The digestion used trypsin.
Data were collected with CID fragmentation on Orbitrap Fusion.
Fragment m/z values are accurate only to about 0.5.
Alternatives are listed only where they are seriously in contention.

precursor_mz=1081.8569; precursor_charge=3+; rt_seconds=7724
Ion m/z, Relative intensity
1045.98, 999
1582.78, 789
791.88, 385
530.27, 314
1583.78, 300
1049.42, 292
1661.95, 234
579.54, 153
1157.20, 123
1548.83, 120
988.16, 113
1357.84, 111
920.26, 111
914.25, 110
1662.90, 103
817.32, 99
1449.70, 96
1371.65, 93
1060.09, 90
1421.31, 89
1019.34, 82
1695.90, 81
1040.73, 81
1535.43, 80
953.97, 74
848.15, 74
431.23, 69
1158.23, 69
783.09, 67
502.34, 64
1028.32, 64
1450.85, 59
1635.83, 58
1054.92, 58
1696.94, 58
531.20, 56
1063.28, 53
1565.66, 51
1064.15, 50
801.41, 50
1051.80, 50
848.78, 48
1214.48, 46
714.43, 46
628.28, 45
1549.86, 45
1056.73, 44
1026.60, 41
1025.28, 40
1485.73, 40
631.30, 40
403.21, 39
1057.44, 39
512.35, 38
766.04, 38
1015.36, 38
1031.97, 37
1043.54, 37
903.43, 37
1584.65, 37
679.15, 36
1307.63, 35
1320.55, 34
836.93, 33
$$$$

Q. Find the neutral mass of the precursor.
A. M = (m/z − 1.00728) × 3 = 3242.549 Da.

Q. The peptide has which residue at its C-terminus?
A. Arginine, R.

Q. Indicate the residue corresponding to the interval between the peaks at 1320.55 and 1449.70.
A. Delta = 129.15; match: glutamate (E) (residue mass 129.04).

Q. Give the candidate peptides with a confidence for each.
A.
  [TMT6plex]-NSVPSSLNEYEVLPNGC[Carbamidomethyl]EAHWEVVER (almost certain)

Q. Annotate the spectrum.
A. b17++ 1045.98, y13 1582.78, y13++ 791.88, b3 530.27, y13 13C 1583.78, b13 1661.95, b9++ 579.54, b12 1548.83, y23++ 1357.84, b13 13C 1662.90, y6 817.32, b11 1449.70, y11 1371.65, b23++ 1421.31, y14 1695.90, b25++ 1535.43, b2 431.23, y14 13C 1696.94, b3 13C 531.20, y13-NH3 1565.66, b6 801.41, b5 714.43, b12 13C 1549.86, y12 1485.73, y5 631.30, b3-H2O 512.35, b10 1320.55